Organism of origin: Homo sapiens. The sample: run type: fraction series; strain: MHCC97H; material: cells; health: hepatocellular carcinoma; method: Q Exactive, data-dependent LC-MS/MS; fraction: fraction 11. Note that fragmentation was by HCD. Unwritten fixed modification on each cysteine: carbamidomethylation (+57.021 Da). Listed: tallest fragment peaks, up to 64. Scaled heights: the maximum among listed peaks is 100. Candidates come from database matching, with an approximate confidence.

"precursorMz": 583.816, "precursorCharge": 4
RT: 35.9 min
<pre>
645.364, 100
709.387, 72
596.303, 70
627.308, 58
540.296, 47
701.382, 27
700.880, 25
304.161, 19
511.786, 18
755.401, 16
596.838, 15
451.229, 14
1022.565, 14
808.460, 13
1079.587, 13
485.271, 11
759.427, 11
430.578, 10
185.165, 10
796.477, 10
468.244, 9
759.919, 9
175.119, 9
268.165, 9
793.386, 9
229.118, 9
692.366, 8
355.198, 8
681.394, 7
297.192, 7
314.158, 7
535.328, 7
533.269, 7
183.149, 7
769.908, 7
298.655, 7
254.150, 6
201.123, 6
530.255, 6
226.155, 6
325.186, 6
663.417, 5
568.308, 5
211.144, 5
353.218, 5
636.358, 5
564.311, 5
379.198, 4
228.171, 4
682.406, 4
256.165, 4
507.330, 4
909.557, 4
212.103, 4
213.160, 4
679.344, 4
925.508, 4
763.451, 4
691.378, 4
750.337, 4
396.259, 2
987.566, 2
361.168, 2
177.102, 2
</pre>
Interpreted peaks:
y1 +R: 175.119
y2 +E: 304.161
y4 +PE: 530.255
y5 +P: 627.308
y5²⁺: 314.158
y6 +K: 755.401
y8 +GL: 925.508
y9 +P: 1022.565
y9²⁺: 511.786
y10 +G: 1079.587
y10²⁺: 540.296
y11²⁺ +L: 596.838
y12²⁺ +P: 645.364
y12³⁺: 430.578
y14²⁺ +VE: 759.427
y12-H2O²⁺: 636.358
y13-H2O²⁺: 700.880
internal PL-CO: 183.149
internal LV-CO: 185.165
internal VE-CO: 201.123
internal PL: 211.144
internal GPG: 212.103
internal LV: 213.160
internal KP: 226.155
internal VE: 229.118
internal PLG: 268.165
internal LGPG: 325.186
internal PGLK: 396.259
internal PLGPGL: 535.328
y13-H2O²⁺ M+1: 701.382
Match: [+42.0106]-M[+15.9949]GLVDQLVEPLGPGLKPPEER
Assignment confidence: 0.90
Could also be: none close
Calculated monoisotopic mass: 2331.2144 Da; Intensity explained: 58%; Backbone bonds with an ion: 11 of 20; Protein: Trifunctional enzyme subunit alpha, mitochondrial (HADHA, P40939); Position in protein: 215-235; Protein's organism: Homo sapiens